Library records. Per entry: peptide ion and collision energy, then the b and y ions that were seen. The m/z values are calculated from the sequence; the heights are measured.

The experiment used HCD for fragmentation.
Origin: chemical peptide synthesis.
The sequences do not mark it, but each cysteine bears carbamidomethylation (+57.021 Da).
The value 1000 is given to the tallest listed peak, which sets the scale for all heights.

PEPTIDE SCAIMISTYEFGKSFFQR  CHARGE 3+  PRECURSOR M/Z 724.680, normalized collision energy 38
175.119 = 1000 y1 | 303.178 = 164 y2
450.246 = 111 y3 | 508.769 = 121 y8(2+)
597.314 = 214 y4 | 654.822 = 112 y10(2+)
684.346 = 800 y5 | 705.346 = 199 y11(2+)
748.862 = 299 y12(2+) | 805.404 = 111 y13(2+)
812.441 = 222 y6 | 869.463 = 872 y7
1016.531 = 778 y8 | 1145.574 = 583 y9
1308.637 = 400 y10 | 1409.685 = 277 y11
1496.717 = 539 y12 | 1609.801 = 132 y13

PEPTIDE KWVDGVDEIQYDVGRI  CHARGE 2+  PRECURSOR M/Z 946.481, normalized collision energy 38
315.182 = 135 b2 | 345.224 = 114 y3
414.250 = 192 b3 | 444.293 = 1000 y4
529.277 = 142 b4 | 559.320 = 134 y5
722.383 = 133 y6 | 850.442 = 254 y7
963.526 = 211 y8 | 1092.568 = 416 y9
1207.595 = 249 y10 | 1363.685 = 345 y12
1478.712 = 126 y13

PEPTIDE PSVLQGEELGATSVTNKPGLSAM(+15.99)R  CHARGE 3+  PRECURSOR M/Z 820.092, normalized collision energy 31
175.119 = 150 y1 | 185.092 = 528 b2
284.160 = 777 b3 | 297.157 = 63 y5(2+)
374.195 = 89 y7(2+) | 397.245 = 321 b4
438.242 = 72 y8(2+) | 480.223 = 93 y4
495.263 = 40 y9(2+) | 525.303 = 217 b5
545.787 = 55 y10(2+) | 582.325 = 36 b6
650.329 = 88 y6 | 689.361 = 79 y13(2+)
711.367 = 92 b7 | 724.880 = 72 y14(2+)
747.382 = 1000 y7 | 753.391 = 256 y15(2+)
809.933 = 131 y16(2+) | 840.410 = 129 b8
874.454 = 145 y17(2+) | 875.477 = 124 y8
938.975 = 79 y18(2+) | 953.494 = 88 b9
967.486 = 663 y19(2+) | 989.520 = 112 y9
1010.515 = 83 b10 | 1031.515 = 327 y20(2+)
1081.552 = 117 b11 | 1088.057 = 210 y21(2+)
1090.567 = 228 y10 | 1182.600 = 57 b12
1189.636 = 52 y11 | 1276.668 = 96 y12
1505.774 = 57 y15

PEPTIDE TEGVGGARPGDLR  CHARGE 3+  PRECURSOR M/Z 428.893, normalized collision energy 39
175.119 = 245 y1 | 231.098 = 141 b2
279.156 = 21 y5(2+) | 288.119 = 70 b3
288.203 = 1000 y2 | 421.236 = 14 y8(2+)
449.746 = 104 y9(2+) | 460.251 = 7 y4
499.281 = 22 y10(2+) | 527.791 = 140 y11(2+)
557.304 = 148 y5 | 592.313 = 32 y12(2+)
825.421 = 12 b9 | 898.485 = 16 y9

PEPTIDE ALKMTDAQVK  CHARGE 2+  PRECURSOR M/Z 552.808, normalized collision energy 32
147.113 = 176 y1 | 185.128 = 111 b2
246.181 = 106 y2 | 313.223 = 48 b3
366.191 = 9 b7(2+) | 374.240 = 38 y3
430.221 = 18 b8(2+) | 444.264 = 149 b4
445.277 = 242 y4 | 460.747 = 760 y8(2+)
517.289 = 115 y9(2+) | 545.312 = 22 b5
560.304 = 95 y5 | 660.339 = 52 b6
661.352 = 515 y6 | 731.376 = 29 b7
792.392 = 1000 y7 | 859.434 = 62 b8
920.487 = 402 y8 | 958.503 = 29 b9
1033.571 = 8 y9

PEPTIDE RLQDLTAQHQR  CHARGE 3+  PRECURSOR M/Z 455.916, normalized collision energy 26
175.119 = 171 y1 | 220.622 = 228 y3(2+)
270.192 = 54 b2 | 284.651 = 85 y4(2+)
303.178 = 318 y2 | 320.170 = 256 y5(2+)
364.208 = 249 b6(2+) | 370.694 = 227 y6(2+)
398.251 = 48 b3 | 427.236 = 518 y7(2+)
440.236 = 741 y3 | 513.278 = 1000 b4
532.286 = 73 b9(2+) | 568.295 = 541 y4
596.315 = 69 b10(2+) | 605.320 = 120 y10(2+)
626.362 = 484 b5 | 639.332 = 636 y5
727.410 = 331 b6 | 740.380 = 312 y6
798.447 = 168 b7 | 926.505 = 154 b8

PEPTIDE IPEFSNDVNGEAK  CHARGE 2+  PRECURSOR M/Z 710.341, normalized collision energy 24
147.113 = 19 y1 | 211.144 = 50 b2
218.150 = 58 y2 | 340.187 = 51 b3
347.193 = 3 y3 | 404.214 = 16 y4
467.217 = 2 y9(2+) | 487.255 = 26 b4
518.257 = 27 y5 | 540.751 = 5 y10(2+)
574.287 = 10 b5 | 605.273 = 11 y11(2+)
617.325 = 35 y6 | 653.799 = 1000 y12(2+)
688.330 = 10 b6 | 732.352 = 22 y7
803.357 = 18 b7 | 846.395 = 32 y8
902.425 = 9 b8 | 933.427 = 90 y9
1016.468 = 5 b9 | 1073.490 = 4 b10
1080.496 = 101 y10 | 1202.532 = 26 b11
1209.538 = 88 y11 | 1273.570 = 10 b12
1306.591 = 32 y12

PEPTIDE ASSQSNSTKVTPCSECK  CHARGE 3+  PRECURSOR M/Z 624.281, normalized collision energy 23
159.076 = 223 b2 | 390.654 = 238 y6(2+)
495.746 = 47 b10(2+) | 546.270 = 271 b11(2+)
648.800 = 55 y11(2+) | 705.821 = 268 y12(2+)
749.337 = 755 y13(2+) | 780.302 = 633 y6
813.367 = 230 y14(2+) | 856.883 = 1000 y15(2+)
881.349 = 171 y7 | 900.399 = 90 y16(2+)

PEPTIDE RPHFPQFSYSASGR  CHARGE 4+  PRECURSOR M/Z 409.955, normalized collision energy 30
160.090 = 19 y3(2+) | 175.119 = 292 y1
195.608 = 19 y4(2+) | 232.140 = 164 y2
239.124 = 23 y5(2+) | 254.161 = 385 b2
269.648 = 86 b4(2+) | 318.174 = 115 b5(2+)
319.172 = 905 y3 | 382.204 = 1000 b6(2+)
390.210 = 628 y4 | 391.220 = 291 b3
455.738 = 188 b7(2+) | 477.242 = 733 y5
499.254 = 204 b8(2+) | 538.288 = 523 b4
640.305 = 118 y6 | 763.400 = 327 b6
874.405 = 22 y8 | 910.468 = 23 b7
997.500 = 67 b8

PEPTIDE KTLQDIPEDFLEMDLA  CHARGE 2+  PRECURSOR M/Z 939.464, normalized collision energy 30
203.139 = 158 y2 | 230.150 = 17 b2
318.166 = 26 y3 | 343.234 = 30 b3
449.206 = 52 y4 | 471.293 = 52 b4
520.767 = 79 b9(2+) | 578.249 = 23 y5
586.320 = 125 b5 | 594.301 = 207 b10(2+)
650.843 = 120 b11(2+) | 691.333 = 11 y6
699.404 = 1000 b6 | 715.364 = 190 b12(2+)
780.884 = 17 b13(2+) | 796.456 = 22 b7
838.398 = 134 b14(2+) | 838.401 = 134 y7
894.940 = 15 b15(2+) | 925.499 = 61 b8
1040.526 = 177 b9 | 1179.524 = 115 y10
1187.594 = 277 b10 | 1300.678 = 161 b11
1429.721 = 72 b12

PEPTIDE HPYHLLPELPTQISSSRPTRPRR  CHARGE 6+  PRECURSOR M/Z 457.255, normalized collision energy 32
175.119 = 622 y1 | 235.119 = 334 b2
268.124 = 225 b4(2+) | 324.666 = 531 b5(2+)
381.208 = 507 b6(2+) | 391.741 = 142 y6(2+)
398.182 = 202 b3 | 400.562 = 418 y10(3+)
429.735 = 128 b7(2+) | 438.257 = 745 y11(3+)
480.943 = 555 y12(3+) | 494.256 = 793 b8(2+)
514.625 = 881 y13(3+) | 535.241 = 642 b4
546.976 = 1000 y14(3+) | 550.798 = 114 b9(2+)
584.671 = 123 y15(3+) | 600.339 = 290 y10(2+)
648.325 = 503 b5 | 656.881 = 244 y11(2+)
761.409 = 812 b6 | 771.435 = 184 y13(2+)

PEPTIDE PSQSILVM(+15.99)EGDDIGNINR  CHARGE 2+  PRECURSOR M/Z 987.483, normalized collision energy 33
175.119 = 303 y1 | 185.092 = 227 b2
289.162 = 238 y2 | 313.151 = 692 b3
400.183 = 742 b4 | 402.246 = 186 y3
513.267 = 404 b5 | 573.310 = 570 y5
626.351 = 458 b6 | 686.394 = 1000 y6
725.419 = 235 b7 | 801.421 = 710 y7
973.470 = 681 y9 | 1102.512 = 596 y10
1249.548 = 881 y11 | 1348.616 = 629 y12
1461.700 = 827 y13 | 1574.784 = 170 y14
1661.816 = 157 y15

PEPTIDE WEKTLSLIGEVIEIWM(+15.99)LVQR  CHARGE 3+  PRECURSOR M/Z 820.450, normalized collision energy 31
175.119 = 444 y1 | 303.178 = 518 y2
316.129 = 67 b2 | 402.246 = 355 y3
481.268 = 75 y7(2+) | 515.330 = 410 y4
579.314 = 214 b10(2+) | 628.848 = 80 b11(2+)
662.365 = 491 y5 | 745.388 = 67 b6
848.445 = 1000 y6 | 858.472 = 362 b7
961.529 = 446 y7 | 971.556 = 193 b8
1028.578 = 208 b9 | 1090.571 = 645 y8
1157.620 = 262 b10 | 1203.655 = 348 y9
1256.688 = 88 b11